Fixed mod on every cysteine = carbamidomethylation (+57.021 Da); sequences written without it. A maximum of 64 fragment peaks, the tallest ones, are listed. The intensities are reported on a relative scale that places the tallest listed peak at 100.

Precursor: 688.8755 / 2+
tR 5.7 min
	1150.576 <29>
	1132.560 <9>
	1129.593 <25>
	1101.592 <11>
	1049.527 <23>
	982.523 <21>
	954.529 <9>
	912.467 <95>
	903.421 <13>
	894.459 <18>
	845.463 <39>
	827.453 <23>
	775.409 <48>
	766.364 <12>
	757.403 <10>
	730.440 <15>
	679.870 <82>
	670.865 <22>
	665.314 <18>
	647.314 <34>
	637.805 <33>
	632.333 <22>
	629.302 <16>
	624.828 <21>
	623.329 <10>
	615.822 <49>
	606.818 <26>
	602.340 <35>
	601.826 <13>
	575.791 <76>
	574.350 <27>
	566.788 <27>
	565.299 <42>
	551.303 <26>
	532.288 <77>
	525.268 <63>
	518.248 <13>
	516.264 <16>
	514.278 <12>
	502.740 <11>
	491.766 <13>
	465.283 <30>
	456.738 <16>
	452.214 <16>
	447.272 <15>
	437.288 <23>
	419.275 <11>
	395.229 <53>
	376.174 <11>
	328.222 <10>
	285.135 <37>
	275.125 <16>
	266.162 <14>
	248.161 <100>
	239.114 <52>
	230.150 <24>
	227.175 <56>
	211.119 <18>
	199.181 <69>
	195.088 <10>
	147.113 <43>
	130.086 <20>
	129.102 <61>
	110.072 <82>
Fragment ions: {"147.113": "y1 +K", "248.161": "y2 +T", "395.229": "y3 +F", "532.288": "y4 +H", "647.314": "y5 +D", "775.409": "y6 +K", "912.467": "y7 +H", "456.738": "y7²⁺", "1049.527": "y8 +H", "525.268": "y8²⁺", "1150.576": "y9 +T", "575.791": "y9²⁺", "632.333": "y10²⁺ +L", "227.175": "b2 +LL", "328.222": "b3 +T", "465.283": "b4 +H", "602.340": "b5 +H", "730.440": "b6 +K", "845.463": "b7 +D", "982.523": "b8 +H", "491.766": "b8²⁺", "1129.593": "b9 +F", "565.299": "b9²⁺", "615.822": "b10²⁺ +T", "129.102": "y1-H2O", "130.086": "y1-NH3", "230.150": "y2-H2O", "514.278": "y4-H2O", "629.302": "y5-H2O", "757.403": "y6-H2O", "894.459": "y7-H2O", "516.264": "y8-H2O²⁺", "1132.560": "y9-H2O", "566.788": "y9-H2O²⁺", "623.329": "y10-H2O²⁺", "447.272": "b4-H2O", "827.453": "b7-H2O", "606.818": "b10-H2O²⁺", "199.181": "a2", "437.288": "a4", "574.350": "a5", "954.529": "a8", "1101.592": "a9", "679.870": "p-H2O²⁺", "211.119": "int. TH-CO", "239.114": "int. TH", "266.162": "int. HK", "275.125": "int. HH", "285.135": "int. HF", "376.174": "int. THH", "518.248": "int. HHKD", "110.072": "immonium H"}
Putative peptide: LLTHHKDHFTK (99%)
Precursor mass error: +0.3 ppm | Explained intensity: 90% | Bond coverage: 10 of 10 | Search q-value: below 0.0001 | From protein: T-complex protein 1 subunit beta (CCT2, P78371) | Protein's organism: Homo sapiens | Precursor neutral mass: 1375.736 Da | Order taken from the database: none

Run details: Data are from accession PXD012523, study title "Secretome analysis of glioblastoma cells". The material is from Homo sapiens. The sample: strain: LN308 glioblastoma cell line; material: conditioned medium (secretome); medium: serum-free DMEM; extract: ethanol-precipitated proteins, tryptic digest. Proteolysis was carried out with trypsin. Tandem mass spectra were obtained on Q Exactive by means of HCD fragmentation.